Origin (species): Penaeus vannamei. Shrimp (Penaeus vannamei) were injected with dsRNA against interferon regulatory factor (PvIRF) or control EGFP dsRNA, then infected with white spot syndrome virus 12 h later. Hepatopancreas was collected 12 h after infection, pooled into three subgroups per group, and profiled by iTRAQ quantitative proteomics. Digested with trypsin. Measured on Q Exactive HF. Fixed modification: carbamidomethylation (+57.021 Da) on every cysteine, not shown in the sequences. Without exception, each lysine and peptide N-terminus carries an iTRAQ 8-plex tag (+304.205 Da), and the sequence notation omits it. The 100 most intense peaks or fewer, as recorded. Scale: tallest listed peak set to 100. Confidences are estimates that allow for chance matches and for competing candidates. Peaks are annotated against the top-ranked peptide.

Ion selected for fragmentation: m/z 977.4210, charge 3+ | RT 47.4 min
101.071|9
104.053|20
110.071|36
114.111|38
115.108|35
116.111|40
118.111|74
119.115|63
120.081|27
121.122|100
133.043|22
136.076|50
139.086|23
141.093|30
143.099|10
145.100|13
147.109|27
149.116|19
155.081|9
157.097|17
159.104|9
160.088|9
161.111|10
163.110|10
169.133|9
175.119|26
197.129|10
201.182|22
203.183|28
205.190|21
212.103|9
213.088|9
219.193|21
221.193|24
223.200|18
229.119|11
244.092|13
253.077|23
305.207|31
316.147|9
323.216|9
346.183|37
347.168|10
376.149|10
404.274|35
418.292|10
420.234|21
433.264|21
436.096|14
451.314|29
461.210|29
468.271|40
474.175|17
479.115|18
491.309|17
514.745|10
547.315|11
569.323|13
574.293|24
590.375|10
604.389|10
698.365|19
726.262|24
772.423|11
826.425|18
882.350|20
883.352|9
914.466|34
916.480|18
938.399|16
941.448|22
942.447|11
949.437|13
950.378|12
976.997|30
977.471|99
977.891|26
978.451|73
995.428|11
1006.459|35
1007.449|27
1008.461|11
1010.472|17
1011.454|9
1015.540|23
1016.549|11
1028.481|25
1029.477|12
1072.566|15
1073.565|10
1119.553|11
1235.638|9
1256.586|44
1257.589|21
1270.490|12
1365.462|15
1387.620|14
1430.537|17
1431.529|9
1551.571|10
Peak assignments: 474.18: y4 | 726.26: y6 | 882.35: y8 | 995.43: y9 | 1270.49: y11 | 1430.54: y12 | 468.27: b1 | 569.32: b2 | 698.37: b3 | 826.43: b4 | 941.45: b5 | 1028.48: b6 | 1256.59: b8 | 1387.62: b9 | 1010.47: b6-H2O | 1011.45: b6-NH3 | 316.15: internal DSI | 436.10: internal CCD | 101.07: immonium Q | 104.05: immonium M | 110.07: immonium H | 133.04: immonium C(cam) | 136.08: immonium Y | 114.11: reporter | 115.11: reporter | 116.11: reporter | 118.11: reporter | 119.12: reporter | 121.12: reporter | 883.35: y8 M+1 | 942.45: b5 M+1 | 1029.48: b6 M+1 | 1257.59: b8 M+1 | 1431.53: y12 M+1
Rank 1: YTEQDSIDMLCCDLGVHDHCTG
ID confidence: secure, 99%
Intensity explained: 41% | Cleavages seen: 14 of 21 | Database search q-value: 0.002 | Protein's organism: Penaeus vannamei | Termini: one end was not made by the enzyme